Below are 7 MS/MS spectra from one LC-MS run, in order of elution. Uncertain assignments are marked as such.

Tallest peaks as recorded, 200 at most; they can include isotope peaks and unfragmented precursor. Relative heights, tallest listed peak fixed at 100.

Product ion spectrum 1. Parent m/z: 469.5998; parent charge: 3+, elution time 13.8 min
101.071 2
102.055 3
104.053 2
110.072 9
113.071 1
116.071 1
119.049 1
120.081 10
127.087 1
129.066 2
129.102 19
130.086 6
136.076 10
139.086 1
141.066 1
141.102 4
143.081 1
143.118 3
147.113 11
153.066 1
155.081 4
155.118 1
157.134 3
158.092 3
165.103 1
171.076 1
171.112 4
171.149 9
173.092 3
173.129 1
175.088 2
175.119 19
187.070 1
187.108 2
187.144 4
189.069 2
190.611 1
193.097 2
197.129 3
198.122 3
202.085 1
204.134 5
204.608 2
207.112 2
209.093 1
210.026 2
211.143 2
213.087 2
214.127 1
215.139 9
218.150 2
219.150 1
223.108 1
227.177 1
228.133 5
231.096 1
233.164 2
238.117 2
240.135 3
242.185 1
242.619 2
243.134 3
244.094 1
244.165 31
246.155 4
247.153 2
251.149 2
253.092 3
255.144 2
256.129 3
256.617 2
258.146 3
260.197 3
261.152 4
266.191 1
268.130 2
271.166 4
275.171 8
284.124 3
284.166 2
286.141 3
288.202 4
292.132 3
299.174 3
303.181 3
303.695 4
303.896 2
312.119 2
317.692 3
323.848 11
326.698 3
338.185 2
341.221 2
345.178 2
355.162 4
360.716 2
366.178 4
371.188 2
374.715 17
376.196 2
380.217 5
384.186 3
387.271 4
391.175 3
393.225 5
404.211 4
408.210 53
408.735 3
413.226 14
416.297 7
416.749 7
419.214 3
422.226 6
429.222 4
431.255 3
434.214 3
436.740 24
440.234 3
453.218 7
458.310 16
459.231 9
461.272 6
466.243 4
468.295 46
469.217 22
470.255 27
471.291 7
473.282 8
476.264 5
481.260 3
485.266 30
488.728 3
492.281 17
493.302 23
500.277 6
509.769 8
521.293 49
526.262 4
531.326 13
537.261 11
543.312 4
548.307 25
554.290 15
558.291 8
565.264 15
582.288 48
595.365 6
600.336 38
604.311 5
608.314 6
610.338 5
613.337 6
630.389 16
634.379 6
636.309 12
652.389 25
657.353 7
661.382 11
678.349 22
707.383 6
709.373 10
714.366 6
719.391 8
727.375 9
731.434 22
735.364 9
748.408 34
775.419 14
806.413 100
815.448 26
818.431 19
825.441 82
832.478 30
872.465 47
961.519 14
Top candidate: KSHAPLNGTVVQR
How sure: moderate, 80%
Next best: something unlisted - very weak, 20%
Annotated peaks: [(175.119, "y1"), (303.181, "y2"), (492.281, "y9(2+)"), (521.293, "b5"), (261.152, "b5(2+)"), (634.379, "b6"), (317.692, "b6(2+)"), (748.408, "b7"), (374.715, "b7(2+)"), (158.092, "y1-NH3"), (198.122, "b2-H2O"), (101.071, "Q immonium"), (110.072, "H immonium")]

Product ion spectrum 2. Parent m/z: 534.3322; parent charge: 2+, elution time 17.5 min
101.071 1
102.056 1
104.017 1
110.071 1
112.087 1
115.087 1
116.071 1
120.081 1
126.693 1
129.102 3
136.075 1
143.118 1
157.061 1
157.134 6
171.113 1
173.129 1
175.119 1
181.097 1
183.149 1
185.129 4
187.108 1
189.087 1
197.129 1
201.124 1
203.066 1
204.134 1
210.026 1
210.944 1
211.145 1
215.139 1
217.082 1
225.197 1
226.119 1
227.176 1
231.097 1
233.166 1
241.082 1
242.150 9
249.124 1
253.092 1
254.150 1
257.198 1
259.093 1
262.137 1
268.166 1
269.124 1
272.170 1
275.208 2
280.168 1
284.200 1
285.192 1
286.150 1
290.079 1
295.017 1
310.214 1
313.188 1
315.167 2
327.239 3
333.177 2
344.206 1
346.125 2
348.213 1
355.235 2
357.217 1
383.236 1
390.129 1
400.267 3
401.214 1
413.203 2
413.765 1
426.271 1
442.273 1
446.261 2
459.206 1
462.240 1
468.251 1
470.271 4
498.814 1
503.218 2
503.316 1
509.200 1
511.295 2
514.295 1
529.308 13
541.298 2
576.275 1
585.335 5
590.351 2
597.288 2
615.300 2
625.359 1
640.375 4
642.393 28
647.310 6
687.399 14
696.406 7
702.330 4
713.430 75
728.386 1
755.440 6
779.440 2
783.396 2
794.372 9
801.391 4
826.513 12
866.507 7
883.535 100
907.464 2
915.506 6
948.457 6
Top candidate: ALGLAIERPK
How sure: very strong, 99%
Calculated monoisotopic mass: 1066.6499 Da
Annotated peaks: [(400.267, "y3"), (529.308, "y4"), (642.393, "y5"), (713.430, "y6"), (357.217, "y6(2+)"), (826.513, "y7"), (413.765, "y7(2+)"), (883.535, "y8"), (442.273, "y8(2+)"), (498.814, "y9(2+)"), (185.129, "b2"), (242.150, "b3"), (355.235, "b4"), (426.271, "b5"), (129.102, "y1-H2O"), (383.236, "y3-NH3"), (511.295, "y4-H2O"), (313.188, "y5-NH3(2+)"), (696.406, "y6-NH3"), (348.213, "y6-H2O(2+)"), (866.507, "y8-NH3"), (157.134, "a2"), (327.239, "a4"), (143.118, "internal LG-CO"), (171.113, "internal LG"), (286.150, "internal ER"), (470.271, "internal AIER"), (102.056, "E immonium"), (112.087, "R-NH3 immonium")]

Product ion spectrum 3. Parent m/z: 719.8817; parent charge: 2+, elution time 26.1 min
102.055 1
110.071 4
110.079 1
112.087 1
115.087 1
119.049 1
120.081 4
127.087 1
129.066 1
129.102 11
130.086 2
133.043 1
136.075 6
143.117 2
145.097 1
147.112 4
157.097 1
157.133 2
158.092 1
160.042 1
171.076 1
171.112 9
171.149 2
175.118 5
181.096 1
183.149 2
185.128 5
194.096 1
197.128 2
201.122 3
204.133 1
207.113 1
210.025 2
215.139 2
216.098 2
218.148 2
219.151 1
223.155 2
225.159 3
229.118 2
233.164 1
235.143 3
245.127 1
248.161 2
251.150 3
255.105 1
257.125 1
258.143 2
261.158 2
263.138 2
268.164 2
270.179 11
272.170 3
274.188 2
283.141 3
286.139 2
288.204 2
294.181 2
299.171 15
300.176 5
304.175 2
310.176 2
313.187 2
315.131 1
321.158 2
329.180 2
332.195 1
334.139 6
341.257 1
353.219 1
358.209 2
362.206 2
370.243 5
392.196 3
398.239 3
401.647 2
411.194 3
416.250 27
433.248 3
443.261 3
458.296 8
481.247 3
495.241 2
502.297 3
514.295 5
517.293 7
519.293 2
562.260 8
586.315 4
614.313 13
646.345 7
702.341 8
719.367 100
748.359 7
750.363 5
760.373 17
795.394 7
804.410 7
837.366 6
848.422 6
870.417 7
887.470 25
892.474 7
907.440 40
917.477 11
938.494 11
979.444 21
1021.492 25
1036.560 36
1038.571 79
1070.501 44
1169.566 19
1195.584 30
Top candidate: VAVVYFNETPTAK
How sure: very strong, 99%
Calculated monoisotopic mass: 1437.7504 Da
Annotated peaks: [(147.112, "y1"), (218.148, "y2"), (416.250, "y4"), (517.293, "y5"), (646.345, "y6"), (760.373, "y7"), (907.440, "y8"), (1070.501, "y9"), (1169.566, "y10"), (171.112, "b2"), (270.179, "b3"), (129.102, "y1-H2O"), (130.086, "y1-NH3"), (201.122, "y2-NH3"), (398.239, "y4-H2O"), (514.295, "b5-H2O"), (143.117, "a2"), (362.206, "internal VVY"), (102.055, "E immonium"), (120.081, "F immonium"), (136.075, "Y immonium")]

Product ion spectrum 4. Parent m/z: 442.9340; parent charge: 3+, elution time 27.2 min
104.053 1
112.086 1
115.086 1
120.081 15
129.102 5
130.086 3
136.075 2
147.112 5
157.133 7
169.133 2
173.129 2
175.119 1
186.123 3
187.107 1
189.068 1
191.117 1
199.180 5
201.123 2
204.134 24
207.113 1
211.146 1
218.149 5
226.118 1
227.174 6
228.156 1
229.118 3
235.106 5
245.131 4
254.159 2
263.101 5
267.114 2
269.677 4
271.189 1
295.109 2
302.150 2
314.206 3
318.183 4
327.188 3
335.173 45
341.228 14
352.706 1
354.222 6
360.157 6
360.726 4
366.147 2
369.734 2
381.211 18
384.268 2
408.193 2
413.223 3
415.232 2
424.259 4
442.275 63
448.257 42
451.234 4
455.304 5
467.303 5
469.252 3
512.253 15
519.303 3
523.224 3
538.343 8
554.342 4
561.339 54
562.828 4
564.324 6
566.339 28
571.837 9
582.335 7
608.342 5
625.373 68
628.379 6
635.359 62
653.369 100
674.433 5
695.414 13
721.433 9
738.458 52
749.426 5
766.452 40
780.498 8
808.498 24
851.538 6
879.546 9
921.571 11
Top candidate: ALRPQSIILMGK
How sure: very strong, 99%
Calculated monoisotopic mass: 1325.7853 Da
Annotated peaks: [(147.112, "y1"), (204.134, "y2"), (335.173, "y3"), (448.257, "y4"), (561.339, "y5"), (571.837, "y10(2+)"), (628.379, "y11(2+)"), (341.228, "b3"), (566.339, "b5"), (653.369, "b6"), (327.188, "b6(2+)"), (766.452, "b7"), (879.546, "b8"), (129.102, "y1-H2O"), (130.086, "y1-NH3"), (186.123, "y2-H2O"), (187.107, "y2-NH3"), (562.828, "y10-H2O(2+)"), (635.359, "b6-H2O"), (318.183, "b6-H2O(2+)"), (749.426, "b7-NH3"), (582.335, "b11-NH3(2+)"), (157.133, "a2"), (538.343, "a5"), (625.373, "a6"), (738.458, "a7"), (851.538, "a8"), (173.129, "internal SI-CO"), (189.068, "internal MG"), (199.180, "internal II-CO"), (201.123, "internal SI"), (226.118, "internal PQ"), (227.174, "internal II"), (245.131, "internal LM"), (254.159, "internal RP"), (302.150, "internal LMG"), (314.206, "internal SII"), (415.232, "internal ILMG"), (469.252, "internal RPQS"), (104.053, "M immonium"), (112.086, "R-NH3 immonium")]

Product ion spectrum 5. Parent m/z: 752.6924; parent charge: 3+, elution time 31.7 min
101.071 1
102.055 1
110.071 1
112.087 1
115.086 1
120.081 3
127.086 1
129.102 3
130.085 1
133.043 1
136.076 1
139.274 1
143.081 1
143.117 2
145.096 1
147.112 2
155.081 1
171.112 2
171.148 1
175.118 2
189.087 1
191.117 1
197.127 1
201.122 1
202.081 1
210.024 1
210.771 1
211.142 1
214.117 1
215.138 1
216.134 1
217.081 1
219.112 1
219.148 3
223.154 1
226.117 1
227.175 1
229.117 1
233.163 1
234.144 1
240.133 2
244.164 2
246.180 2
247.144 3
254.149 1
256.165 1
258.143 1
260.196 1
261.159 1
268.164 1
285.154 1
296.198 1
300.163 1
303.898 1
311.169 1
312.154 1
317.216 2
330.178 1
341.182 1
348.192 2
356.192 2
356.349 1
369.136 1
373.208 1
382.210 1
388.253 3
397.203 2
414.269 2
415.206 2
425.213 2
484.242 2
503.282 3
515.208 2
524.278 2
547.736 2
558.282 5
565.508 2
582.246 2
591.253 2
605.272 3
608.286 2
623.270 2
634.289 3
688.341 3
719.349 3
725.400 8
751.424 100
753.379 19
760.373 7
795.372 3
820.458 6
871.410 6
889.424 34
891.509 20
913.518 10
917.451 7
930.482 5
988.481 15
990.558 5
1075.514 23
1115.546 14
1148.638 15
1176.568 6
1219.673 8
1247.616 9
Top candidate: VFTLTDC[Carbamidomethyl]TAATSVEEQDAAVK
How sure: very strong, 99%
Calculated monoisotopic mass: 2255.0627 Da
Annotated peaks: [(147.112, "y1"), (246.180, "y2"), (317.216, "y3"), (388.253, "y4"), (503.282, "y5"), (760.373, "y7"), (889.424, "y8"), (988.481, "y9"), (1075.514, "y10"), (1176.568, "y11"), (1247.616, "y12"), (247.144, "b2"), (348.192, "b3"), (129.102, "y1-H2O"), (130.085, "y1-NH3"), (871.410, "y8-H2O"), (330.178, "b3-H2O"), (219.148, "a2"), (101.071, "Q immonium"), (102.055, "E immonium"), (120.081, "F immonium"), (133.043, "C(cam) immonium")]

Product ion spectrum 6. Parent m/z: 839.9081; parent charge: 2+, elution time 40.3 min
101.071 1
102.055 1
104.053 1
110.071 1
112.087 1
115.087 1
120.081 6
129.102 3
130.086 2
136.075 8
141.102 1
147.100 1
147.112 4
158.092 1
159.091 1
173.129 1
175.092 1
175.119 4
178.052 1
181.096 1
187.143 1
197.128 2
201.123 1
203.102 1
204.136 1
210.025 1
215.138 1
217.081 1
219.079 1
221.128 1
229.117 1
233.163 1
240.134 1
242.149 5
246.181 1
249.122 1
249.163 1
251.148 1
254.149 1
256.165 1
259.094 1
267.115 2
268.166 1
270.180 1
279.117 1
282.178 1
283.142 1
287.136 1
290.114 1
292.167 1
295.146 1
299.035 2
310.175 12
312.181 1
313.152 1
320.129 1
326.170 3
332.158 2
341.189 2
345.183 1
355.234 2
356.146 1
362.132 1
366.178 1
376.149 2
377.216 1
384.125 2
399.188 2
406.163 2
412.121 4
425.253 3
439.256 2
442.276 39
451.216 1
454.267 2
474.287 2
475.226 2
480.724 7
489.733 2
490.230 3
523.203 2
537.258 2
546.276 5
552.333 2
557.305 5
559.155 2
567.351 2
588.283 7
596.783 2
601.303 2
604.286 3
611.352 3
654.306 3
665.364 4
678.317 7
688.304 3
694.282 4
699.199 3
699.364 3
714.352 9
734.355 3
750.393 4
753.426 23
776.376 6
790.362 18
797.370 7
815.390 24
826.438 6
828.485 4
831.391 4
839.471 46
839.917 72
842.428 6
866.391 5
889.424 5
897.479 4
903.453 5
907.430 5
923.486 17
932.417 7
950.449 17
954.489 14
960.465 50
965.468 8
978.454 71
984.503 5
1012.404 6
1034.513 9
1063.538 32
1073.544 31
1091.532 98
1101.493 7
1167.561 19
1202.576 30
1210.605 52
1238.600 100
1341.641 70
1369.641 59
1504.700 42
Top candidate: GREELETYLFMYK
How sure: strong, 95%
Calculated monoisotopic mass: 1677.8072 Da
Annotated peaks: [(147.112, "y1"), (310.175, "y2"), (588.283, "y4"), (965.468, "y7"), (714.352, "b6"), (815.390, "b7"), (978.454, "b8"), (489.733, "b8(2+)"), (1091.532, "b9"), (546.276, "b9(2+)"), (1238.600, "b10"), (1369.641, "b11"), (129.102, "y1-H2O"), (130.086, "y1-NH3"), (292.167, "y2-H2O"), (797.370, "b7-H2O"), (399.188, "b7-H2O(2+)"), (480.724, "b8-H2O(2+)"), (537.258, "b9-H2O(2+)"), (950.449, "a8"), (1063.538, "a9"), (1210.605, "a10"), (1341.641, "a11"), (831.391, "prec-NH3(2+)"), (259.094, "internal EE"), (279.117, "internal FM"), (102.055, "E immonium"), (104.053, "M immonium"), (112.087, "R-NH3 immonium"), (120.081, "F immonium"), (136.075, "Y immonium"), (490.230, "b8(2+) M+1")]

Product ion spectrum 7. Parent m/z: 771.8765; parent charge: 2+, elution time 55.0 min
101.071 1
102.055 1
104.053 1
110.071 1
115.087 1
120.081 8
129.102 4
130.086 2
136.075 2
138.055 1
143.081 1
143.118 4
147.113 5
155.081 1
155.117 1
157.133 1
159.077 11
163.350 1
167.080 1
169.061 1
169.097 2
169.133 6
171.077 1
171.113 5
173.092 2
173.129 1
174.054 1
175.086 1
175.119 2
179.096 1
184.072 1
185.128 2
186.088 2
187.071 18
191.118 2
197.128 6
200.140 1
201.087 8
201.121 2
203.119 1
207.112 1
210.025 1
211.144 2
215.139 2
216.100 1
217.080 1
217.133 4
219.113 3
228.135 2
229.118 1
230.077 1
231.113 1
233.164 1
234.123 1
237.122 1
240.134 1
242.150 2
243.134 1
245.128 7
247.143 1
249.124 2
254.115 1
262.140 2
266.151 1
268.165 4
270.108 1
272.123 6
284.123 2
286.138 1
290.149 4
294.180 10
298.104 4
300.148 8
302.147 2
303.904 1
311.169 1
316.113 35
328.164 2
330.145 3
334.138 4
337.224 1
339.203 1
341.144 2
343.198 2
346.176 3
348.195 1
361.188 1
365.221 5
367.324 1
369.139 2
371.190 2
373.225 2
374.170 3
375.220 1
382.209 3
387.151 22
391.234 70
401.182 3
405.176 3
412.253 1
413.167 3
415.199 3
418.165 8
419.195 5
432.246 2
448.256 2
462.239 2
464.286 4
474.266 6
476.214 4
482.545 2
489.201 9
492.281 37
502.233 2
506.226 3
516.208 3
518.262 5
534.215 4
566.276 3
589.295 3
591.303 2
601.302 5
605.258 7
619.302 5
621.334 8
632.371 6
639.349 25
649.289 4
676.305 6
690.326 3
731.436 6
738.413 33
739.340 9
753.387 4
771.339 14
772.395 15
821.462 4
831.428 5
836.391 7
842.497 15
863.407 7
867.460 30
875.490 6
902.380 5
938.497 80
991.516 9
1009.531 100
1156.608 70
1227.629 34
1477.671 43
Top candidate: DAEAFAAEVFTPFK
How sure: very strong, 99%
Calculated monoisotopic mass: 1541.7402 Da
Annotated peaks: [(147.113, "y1"), (294.180, "y2"), (391.234, "y3"), (492.281, "y4"), (639.349, "y5"), (738.413, "y6"), (867.460, "y7"), (938.497, "y8"), (1009.531, "y9"), (1156.608, "y10"), (1227.629, "y11"), (187.071, "b2"), (316.113, "b3"), (387.151, "b4"), (534.215, "b5"), (605.258, "b6"), (129.102, "y1-H2O"), (130.086, "y1-NH3"), (373.225, "y3-H2O"), (474.266, "y4-H2O"), (621.334, "y5-H2O"), (991.516, "y9-H2O"), (169.061, "b2-H2O"), (298.104, "b3-H2O"), (369.139, "b4-H2O"), (516.208, "b5-H2O"), (159.077, "a2"), (506.226, "a5"), (115.087, "internal AA-CO"), (143.081, "internal AA"), (173.092, "internal AE-CO"), (191.118, "internal AF-CO"), (201.087, "internal AE"), (201.121, "internal EV-CO"), (217.133, "internal PF-CO"), (219.113, "internal AF"), (229.118, "internal EV"), (231.113, "internal FT-H2O"), (245.128, "internal PF"), (247.143, "internal VF"), (249.124, "internal FT"), (254.115, "internal AEA-H2O"), (272.123, "internal AEA"), (290.149, "internal AFA"), (328.164, "internal FTP-H2O"), (346.176, "internal FTP"), (361.188, "internal AFAA"), (371.190, "internal AAEV"), (419.195, "internal AEAF"), (102.055, "E immonium"), (120.081, "F immonium")]

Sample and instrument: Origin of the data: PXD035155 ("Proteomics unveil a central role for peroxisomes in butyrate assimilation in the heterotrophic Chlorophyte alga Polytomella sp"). Sample: Polytomella sp. SAG 198.80. Sample conditions: strain: SAG 198.80; material: cells; medium: HBP medium with butyrate (1 gC/L); time: exponential growth phase. The enzyme used for digestion was trypsin. The spectra were recorded on Q Exactive HF.